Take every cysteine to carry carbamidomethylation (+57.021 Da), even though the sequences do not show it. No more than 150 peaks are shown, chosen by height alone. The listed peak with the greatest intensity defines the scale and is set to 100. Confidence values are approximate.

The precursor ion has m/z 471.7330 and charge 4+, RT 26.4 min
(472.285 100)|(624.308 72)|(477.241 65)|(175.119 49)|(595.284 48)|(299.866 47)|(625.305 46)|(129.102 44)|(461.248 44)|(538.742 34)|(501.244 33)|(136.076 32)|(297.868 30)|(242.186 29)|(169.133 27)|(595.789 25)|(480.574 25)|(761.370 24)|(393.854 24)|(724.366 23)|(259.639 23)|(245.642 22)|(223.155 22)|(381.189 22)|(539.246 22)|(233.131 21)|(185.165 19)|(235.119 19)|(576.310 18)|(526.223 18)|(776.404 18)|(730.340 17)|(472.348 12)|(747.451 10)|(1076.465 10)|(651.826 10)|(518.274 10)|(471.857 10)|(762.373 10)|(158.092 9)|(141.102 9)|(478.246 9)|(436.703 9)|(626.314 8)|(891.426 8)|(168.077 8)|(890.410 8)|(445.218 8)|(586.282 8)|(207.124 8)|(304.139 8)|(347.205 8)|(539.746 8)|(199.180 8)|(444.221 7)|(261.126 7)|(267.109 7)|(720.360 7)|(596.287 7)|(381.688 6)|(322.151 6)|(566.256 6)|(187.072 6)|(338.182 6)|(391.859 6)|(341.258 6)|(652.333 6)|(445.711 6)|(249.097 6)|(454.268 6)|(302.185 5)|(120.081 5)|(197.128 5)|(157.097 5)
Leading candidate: M(+15.99)LSPHILGEEHYNTAR
How sure: 99%
Modified residues: oxidation on M1 | Chemical formula: C81H126N24O26S | Calculated monoisotopic mass: 1882.8996 Da | Error: +1.8 ppm | Matched intensity: 49% | Bond coverage: 11 of 15 | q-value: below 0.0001 | Measured neutral mass: 1882.903 Da | Residues whose order the peaks leave open: M1-L2, S3-P4, G8-E9, T14-A15
Peaks accounted for: Imm-Y = 136.076; y(1)-NH3 = 158.092; y(1) = 175.119; internal GE = 187.072; b(2)-CH4SO = 197.128; internal PH-CO = 207.124; a(2) = 233.131; internal PH = 235.119; internal EH-H2O = 249.097; b(2) = 261.126; internal EH = 267.109; internal SPH-H2O = 304.139; internal SPH = 322.151; y(3) = 347.205; y(6)++ = 381.189; y(6)++ M+1 = 381.688; y(7)-H2O++ = 436.703; y(4)-NH3 = 444.221; b(4) = 445.218; y(7)++ = 445.711; y(4) = 461.248; y(12)+++ = 480.574; b(5)-CH4SO = 518.274; y(9)++ = 538.742; y(9)++ M+1 = 539.246; y(9)++ M+2 = 539.746; y(10)-H2O++ = 586.282; y(10)++ = 595.284; y(10)++ M+1 = 595.789; y(10)++ M+2 = 596.287; y(5) = 624.308; y(5) M+1 = 625.305; y(5) M+2 = 626.314; y(11)++ = 651.826; y(11)++ M+1 = 652.333; y(12)++ = 720.360; y(6) = 761.370; y(6) M+1 = 762.373; y(7) = 890.410; y(9) = 1076.465

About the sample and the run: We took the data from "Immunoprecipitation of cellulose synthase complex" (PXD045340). Organism(s): Arabidopsis thaliana. Conditions of this sample: material: seedlings; genotype: expressing LTi6b-GFP; treatment: control bait LTi6b-GFP; time: 10 days old; extract: GFP-Trap immunoprecipitation, on-bead trypsin digest. Cleaved with trypsin. Instrument = Q Exactive; fragmentation = HCD.